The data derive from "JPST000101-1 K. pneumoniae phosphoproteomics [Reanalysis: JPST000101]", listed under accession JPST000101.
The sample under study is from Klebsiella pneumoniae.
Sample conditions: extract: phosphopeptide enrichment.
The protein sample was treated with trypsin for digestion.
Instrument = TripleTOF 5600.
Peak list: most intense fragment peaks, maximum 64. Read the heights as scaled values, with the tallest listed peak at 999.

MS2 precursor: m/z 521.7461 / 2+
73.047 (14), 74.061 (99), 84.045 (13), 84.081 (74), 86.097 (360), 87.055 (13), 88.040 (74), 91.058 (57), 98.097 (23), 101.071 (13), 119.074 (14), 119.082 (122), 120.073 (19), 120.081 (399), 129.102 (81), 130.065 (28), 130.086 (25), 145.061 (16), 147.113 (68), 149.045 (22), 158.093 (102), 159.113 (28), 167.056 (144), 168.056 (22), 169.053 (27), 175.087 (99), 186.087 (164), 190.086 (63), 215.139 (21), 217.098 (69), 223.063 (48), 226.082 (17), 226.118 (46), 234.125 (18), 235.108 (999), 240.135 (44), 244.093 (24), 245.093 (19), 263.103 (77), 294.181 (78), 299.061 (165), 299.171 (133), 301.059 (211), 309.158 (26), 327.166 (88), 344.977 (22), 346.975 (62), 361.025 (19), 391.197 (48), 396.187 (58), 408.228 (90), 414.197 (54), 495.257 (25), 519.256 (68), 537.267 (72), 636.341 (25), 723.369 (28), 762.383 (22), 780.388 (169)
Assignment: DFGSVENFK
How sure: 0.99
Next best: none in contention
PTMs: none
Elemental formula: C47H67N11O16
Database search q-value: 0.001
Observed mass: 1041.478 Da
Identified fragments: 84.045 imm(E-18), 84.081 imm(K-17), 87.055 imm(N), 88.040 a1, 120.081 imm(F), 129.102 y1-18, 130.086 y1-17, 145.061 internal-GS, 147.113 y1, 226.082 internal-EN-18, 235.108 a2, 244.093 internal-EN, 245.093 b2-18, 263.103 b2, 294.181 y2, 391.197 y3-17, 408.228 y3, 519.256 y4-18, 537.267 y4, 636.341 y5, 723.369 y6, 762.383 y7-18, 780.388 y7